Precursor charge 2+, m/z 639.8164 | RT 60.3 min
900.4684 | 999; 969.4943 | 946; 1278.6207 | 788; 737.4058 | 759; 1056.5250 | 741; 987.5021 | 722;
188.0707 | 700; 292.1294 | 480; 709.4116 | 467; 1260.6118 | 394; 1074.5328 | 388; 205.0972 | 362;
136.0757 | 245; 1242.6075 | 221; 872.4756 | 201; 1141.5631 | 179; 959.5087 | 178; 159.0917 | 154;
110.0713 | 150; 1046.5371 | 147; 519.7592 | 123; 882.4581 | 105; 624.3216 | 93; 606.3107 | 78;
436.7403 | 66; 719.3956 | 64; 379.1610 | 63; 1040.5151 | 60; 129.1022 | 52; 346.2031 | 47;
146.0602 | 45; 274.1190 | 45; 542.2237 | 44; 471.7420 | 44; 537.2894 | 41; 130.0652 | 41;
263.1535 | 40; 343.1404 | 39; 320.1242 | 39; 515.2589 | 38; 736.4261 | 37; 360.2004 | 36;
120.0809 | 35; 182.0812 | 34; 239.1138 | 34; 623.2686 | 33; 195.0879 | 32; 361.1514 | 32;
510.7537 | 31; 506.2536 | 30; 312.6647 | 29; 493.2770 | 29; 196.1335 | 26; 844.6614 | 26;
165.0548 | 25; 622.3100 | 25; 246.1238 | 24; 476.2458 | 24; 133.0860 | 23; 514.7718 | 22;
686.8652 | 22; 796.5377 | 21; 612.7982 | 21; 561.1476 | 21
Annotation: y1 +W 205.10; y2 +S 292.13; y3 +S 379.16; y4 +Y 542.22; y9 1040.52; y10 +T 1141.56; b2 +HT 239.11; b5 +RAA 537.29; b6 +S 624.32; b6 2+ 312.66; b7 +I 737.41; b8 +Y 900.47; b9 +S 987.50; b10 +S 1074.53; y2-H2O 274.12; y3-H2O 361.15; b6-H2O 606.31; b7-H2O 719.40; b7-H2O 2+ 360.20; b8-H2O 882.46; b9-H2O 969.49; b10-H2O 1056.53; a7 709.41; a8 872.48; a9 959.51; a10 1046.54; p 1278.62; imm. H 110.07; imm. Y 136.08; imm. W 159.09
Peptide call: HTRAASIYSSW
Certainty: 99%
Calculated mass: 1277.6153 Da
Precursor mass error: +2.3 ppm
Bond coverage: 8 of 10
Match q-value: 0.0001
From protein: Golgi-specific brefeldin A-resistance guanine nucleotide exchange factor 1 (GBF1, Q92538)
Residues: 1507-1517
Taxon: Homo sapiens

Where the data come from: Organism of origin: Homo sapiens. Sample conditions: material: primary tumor tissue (colon); clinical group: colorectal adenocarcinoma; extract: HLA class I peptides (W6/32 immunoprecipitation). These are peptides measured without any protease digest. The instrument was Orbitrap Ascend.